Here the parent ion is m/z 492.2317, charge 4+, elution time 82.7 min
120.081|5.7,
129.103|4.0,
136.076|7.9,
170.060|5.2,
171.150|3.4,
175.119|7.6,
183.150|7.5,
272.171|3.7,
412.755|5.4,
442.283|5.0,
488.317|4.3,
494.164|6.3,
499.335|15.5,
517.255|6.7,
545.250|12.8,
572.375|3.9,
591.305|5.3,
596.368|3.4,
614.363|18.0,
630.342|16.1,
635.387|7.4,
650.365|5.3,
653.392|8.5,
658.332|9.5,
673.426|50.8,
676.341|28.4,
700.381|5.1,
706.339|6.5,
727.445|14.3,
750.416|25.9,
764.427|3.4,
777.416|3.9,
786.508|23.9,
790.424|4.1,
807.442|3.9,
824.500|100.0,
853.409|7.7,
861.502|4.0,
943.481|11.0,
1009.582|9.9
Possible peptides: {"VREC[Carbamidomethyl]LYEYFDSNDKK": "90%"}
Modified residues: carbamidomethylation on C4 | Formula: C86H128N22O29S | Precursor error: +2.0 ppm | Share of listed intensity explained: 17% | Cleavages seen: 5 of 14 | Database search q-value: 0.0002 | Protein match: MA3 domain protein (BN1205_033930, B6KN78) | Residues: 400-414 | Organism: Toxoplasma gondii | Residues whose order the peaks leave open: V1-C4, Y6-Y8, S11-K15
Fragment ions: imm(F) (120.081); y1-H2O (129.103); imm(Y) (136.076); a4 (517.255); b4 (545.250); y5 (591.305); a5 (630.342); b5 (658.332); y6 (706.339); y7 (853.409)

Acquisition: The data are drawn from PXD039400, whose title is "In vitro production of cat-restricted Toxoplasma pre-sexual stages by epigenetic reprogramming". The study covers Homo sapiens and Toxoplasma gondii RH. Experimental condition: strain: RH AP2XII-1 mAID / AP2XI-2 mAID; material: infected human foreskin fibroblast cells; genotype: AP2XII-1 and AP2XI-2 conditional double knockdown (auxin-inducible degron); treatment: indole-3-acetic acid (AP2 depletion); time: 48 h; medium: DMEM with 10% fetal bovine serum. The digestion used trypsin. Acquisition was done on Q Exactive HF.